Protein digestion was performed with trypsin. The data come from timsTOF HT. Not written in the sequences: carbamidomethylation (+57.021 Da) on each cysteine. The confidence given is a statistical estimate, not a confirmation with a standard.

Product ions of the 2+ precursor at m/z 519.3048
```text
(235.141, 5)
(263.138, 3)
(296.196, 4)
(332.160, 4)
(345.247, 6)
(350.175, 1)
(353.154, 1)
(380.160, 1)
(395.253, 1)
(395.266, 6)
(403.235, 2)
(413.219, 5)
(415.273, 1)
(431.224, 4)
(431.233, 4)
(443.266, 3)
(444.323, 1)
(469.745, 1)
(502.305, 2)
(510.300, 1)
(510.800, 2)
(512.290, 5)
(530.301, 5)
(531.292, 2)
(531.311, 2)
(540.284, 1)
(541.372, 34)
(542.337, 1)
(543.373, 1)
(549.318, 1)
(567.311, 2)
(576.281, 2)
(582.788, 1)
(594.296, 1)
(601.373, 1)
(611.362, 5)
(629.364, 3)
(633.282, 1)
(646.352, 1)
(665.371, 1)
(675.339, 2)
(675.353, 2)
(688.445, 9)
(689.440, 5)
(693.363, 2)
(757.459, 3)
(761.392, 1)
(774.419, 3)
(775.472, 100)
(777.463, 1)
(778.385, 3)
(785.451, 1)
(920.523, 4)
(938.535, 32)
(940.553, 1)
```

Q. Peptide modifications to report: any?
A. No modifications to list.

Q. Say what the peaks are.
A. a2 235.14, b2 263.14, int. PVV 296.20, b3-H2O 332.16, y3 345.25, b3 350.18, int. PVVV 395.27, int. SFPV 431.23, int. FPVV 443.27, y4 444.32, precursor-H2O++ 510.30, precursor-NH3++ 510.80, y5 541.37, b5-H2O 576.28, b5 594.30, a6 665.37, b6-H2O 675.35, y6 688.45, b6 693.36, y7-H2O 757.46, b7-H2O 774.42, y7 775.47, y8-H2O 920.52, y8 938.54

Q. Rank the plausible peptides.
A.
- VYSFPVVVK - 0.99